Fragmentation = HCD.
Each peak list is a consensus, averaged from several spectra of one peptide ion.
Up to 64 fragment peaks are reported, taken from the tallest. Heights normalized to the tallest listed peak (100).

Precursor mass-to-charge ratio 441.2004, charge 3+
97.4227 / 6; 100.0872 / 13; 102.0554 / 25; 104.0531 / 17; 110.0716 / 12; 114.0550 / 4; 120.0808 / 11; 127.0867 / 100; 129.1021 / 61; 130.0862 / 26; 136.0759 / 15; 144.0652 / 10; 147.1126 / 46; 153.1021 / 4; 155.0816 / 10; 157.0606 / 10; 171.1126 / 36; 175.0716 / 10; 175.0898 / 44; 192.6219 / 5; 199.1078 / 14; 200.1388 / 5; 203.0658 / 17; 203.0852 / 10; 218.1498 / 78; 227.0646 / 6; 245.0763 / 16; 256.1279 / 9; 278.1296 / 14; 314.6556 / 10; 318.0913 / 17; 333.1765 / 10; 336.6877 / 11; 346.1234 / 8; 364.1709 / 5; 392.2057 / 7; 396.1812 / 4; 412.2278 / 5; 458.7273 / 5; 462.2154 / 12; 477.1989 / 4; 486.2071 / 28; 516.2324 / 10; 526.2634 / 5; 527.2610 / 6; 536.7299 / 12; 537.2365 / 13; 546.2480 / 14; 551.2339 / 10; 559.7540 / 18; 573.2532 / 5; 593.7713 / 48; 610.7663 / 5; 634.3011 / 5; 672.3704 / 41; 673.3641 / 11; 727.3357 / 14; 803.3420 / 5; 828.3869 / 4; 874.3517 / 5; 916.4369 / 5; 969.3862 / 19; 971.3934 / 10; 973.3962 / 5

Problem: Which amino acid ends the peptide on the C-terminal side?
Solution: Lysine, symbol K.

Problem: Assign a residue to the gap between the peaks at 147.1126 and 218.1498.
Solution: Measured gap 71.0372 versus residue mass 71.0371: a match to alanine (A).

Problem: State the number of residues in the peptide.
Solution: 12 residues.

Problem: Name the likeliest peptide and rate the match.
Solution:
1. TPGREDATE[Dioxidation]DAK, probability 99%

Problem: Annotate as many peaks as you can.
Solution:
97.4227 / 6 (n/a); 100.0872 / 13 (n/a); 102.0554 / 25 (imm. E); 104.0531 / 17 (n/a); 110.0716 / 12 (n/a); 114.0550 / 4 (n/a); 120.0808 / 11 (n/a); 127.0867 / 100 (n/a); 129.1021 / 61 (y1-18); 130.0862 / 26 (y1-17); 136.0759 / 15 (n/a); 144.0652 / 10 (n/a); 147.1126 / 46 (y1); 153.1021 / 4 (n/a); 155.0816 / 10 (n/a); 157.0606 / 10 (n/a); 171.1126 / 36 (a2); 175.0716 / 10 (n/a); 175.0898 / 44 (n/a); 192.6219 / 5 (n/a); 199.1078 / 14 (b2); 200.1388 / 5 (y2-18); 203.0658 / 17 (n/a); 203.0852 / 10 (n/a); 218.1498 / 78 (y2); 227.0646 / 6 (n/a); 245.0763 / 16 (n/a); 256.1279 / 9 (b3); 278.1296 / 14 (n/a); 314.6556 / 10 (n/a); 318.0913 / 17 (n/a); 333.1765 / 10 (y3); 336.6877 / 11 (n/a); 346.1234 / 8 (n/a); 364.1709 / 5 (b7^2+); 392.2057 / 7 (n/a); 396.1812 / 4 (n/a); 412.2278 / 5 (b4); 458.7273 / 5 (n/a); 462.2154 / 12 (n/a); 477.1989 / 4 (n/a); 486.2071 / 28 (b9-18^2+); 516.2324 / 10 (n/a); 526.2634 / 5 (n/a); 527.2610 / 6 (n/a); 536.7299 / 12 (n/a); 537.2365 / 13 (n/a); 546.2480 / 14 (n/a); 551.2339 / 10 (n/a); 559.7540 / 18 (n/a); 573.2532 / 5 (n/a); 593.7713 / 48 (n/a); 610.7663 / 5 (y11^2+); 634.3011 / 5 (n/a); 672.3704 / 41 (n/a); 673.3641 / 11 (n/a); 727.3357 / 14 (b7); 803.3420 / 5 (n/a); 828.3869 / 4 (b8); 874.3517 / 5 (n/a); 916.4369 / 5 (n/a); 969.3862 / 19 (n/a); 971.3934 / 10 (b9-18); 973.3962 / 5 (n/a)